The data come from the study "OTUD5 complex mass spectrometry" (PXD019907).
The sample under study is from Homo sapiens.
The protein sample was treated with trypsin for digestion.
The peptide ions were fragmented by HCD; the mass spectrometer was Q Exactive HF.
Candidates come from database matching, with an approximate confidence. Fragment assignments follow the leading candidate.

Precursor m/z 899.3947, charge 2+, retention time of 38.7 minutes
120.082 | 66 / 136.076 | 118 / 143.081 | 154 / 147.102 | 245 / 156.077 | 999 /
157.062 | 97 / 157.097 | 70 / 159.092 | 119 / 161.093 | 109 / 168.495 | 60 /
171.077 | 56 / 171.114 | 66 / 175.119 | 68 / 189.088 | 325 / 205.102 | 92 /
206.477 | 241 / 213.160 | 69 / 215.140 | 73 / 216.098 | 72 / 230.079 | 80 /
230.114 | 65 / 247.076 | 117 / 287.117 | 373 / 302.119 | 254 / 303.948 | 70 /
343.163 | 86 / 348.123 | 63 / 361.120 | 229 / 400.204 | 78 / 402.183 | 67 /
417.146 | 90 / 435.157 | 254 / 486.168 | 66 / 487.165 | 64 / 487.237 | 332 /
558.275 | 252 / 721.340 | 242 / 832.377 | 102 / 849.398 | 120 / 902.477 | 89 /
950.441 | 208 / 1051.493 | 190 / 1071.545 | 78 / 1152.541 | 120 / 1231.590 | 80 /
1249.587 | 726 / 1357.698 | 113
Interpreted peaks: y1 +H 156.077, y2 +M 287.117, y3 +L 400.204, y4 +S 487.237, y5 +A 558.275, y6 +Y 721.340, y7 +Q 849.398, y8 +T 950.441, y9 +T 1051.493, y10 +T 1152.541, y11 +P 1249.587, b2 +ST 189.088, b4 +MD 435.157, y7-NH3 832.377, y11-H2O 1231.590, b2-H2O 171.077, b3-H2O 302.119, b4-H2O 417.146, a2 161.093, internal DN 230.079, internal TQ 230.114, internal MD 247.076, internal TMD 348.123, internal MDN 361.120, Imm-Y 136.076
Matches: {"STMDNPTTTQYASLMH": "firm, 99%"}
Elemental formula: C74H116N20O28S2
Error: +2.2 ppm
Backbone bonds with an ion: 13 of 15
Source protein: Dynein light chain roadblock-type 1 (DYNLRB1, Q9NP97)
Position in protein: 32-47
Precursor neutral mass: 1796.775 Da
Peptide ends: one end was not made by the enzyme